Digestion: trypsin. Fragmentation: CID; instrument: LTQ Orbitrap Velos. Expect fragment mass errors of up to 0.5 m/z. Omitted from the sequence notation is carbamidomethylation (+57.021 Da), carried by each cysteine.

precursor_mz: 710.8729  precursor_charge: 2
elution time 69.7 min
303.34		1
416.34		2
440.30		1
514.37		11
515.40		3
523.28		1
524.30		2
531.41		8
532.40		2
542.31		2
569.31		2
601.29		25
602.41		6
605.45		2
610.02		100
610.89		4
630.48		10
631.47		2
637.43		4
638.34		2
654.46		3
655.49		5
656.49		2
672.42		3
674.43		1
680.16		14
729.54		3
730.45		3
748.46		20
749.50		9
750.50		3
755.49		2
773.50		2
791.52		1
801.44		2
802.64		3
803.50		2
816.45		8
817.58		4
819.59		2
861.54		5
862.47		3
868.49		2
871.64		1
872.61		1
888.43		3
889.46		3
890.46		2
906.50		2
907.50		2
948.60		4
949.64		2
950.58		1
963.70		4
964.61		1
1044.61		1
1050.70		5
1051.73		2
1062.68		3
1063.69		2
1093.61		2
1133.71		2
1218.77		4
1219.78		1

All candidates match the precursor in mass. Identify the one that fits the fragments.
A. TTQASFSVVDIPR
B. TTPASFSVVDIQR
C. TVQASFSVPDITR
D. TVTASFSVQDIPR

B
Matches (b and y ions) = 2 for A, 13 for B, 2 for C and 2 for D.

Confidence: 0.99
Matched peaks: y11^2 at 610.02, y11-H2O^2 or y11-NH3^2 at 601.29, y4-NH3 at 514.37, y5 at 630.48, y4 at 531.41, y9 at 1050.70, y8 at 963.70, y4-NH3 iso1 at 515.40, y6 at 729.54, y3 at 416.34, y9 iso1 at 1051.73, y4 iso1 at 532.40, y5 iso1 at 631.47, y8 iso1 at 964.61, b8 at 791.52